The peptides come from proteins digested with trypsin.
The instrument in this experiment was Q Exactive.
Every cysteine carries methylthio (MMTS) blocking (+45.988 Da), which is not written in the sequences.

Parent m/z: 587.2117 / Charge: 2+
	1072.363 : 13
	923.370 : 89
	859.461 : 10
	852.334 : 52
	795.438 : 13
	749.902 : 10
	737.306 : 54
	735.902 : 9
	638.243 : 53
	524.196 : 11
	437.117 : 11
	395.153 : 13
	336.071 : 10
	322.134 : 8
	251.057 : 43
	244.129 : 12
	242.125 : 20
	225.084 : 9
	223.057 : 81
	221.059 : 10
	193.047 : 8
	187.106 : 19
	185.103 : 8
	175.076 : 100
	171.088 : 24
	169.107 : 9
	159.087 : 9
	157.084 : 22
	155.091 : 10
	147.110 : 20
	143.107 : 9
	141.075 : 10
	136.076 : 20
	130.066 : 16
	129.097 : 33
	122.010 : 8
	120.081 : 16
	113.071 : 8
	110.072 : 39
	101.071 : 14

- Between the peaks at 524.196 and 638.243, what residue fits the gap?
  Gap of 114.047 observed, consistent with residue mass 114.043 for asparagine (N).

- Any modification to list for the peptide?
  Modifications to report: none.

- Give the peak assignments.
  [(395.153, "y3"), (524.196, "y4"), (638.243, "y5"), (737.306, "y6"), (852.334, "y7"), (923.370, "y8"), (1072.363, "y9"), (437.117, "b4"), (223.057, "a2"), (336.071, "internal CAD")]

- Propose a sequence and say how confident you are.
  TCADVNECAR
Estimated confidence: confident, 99%
Close rivals: n/a

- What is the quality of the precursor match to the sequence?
  Against the calculated m/z of 587.2114, the error is +0.5 ppm.

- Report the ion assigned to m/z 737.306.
  It is y6 at m/z 737.306: the last 6 residues (VNECAR), charge 1+.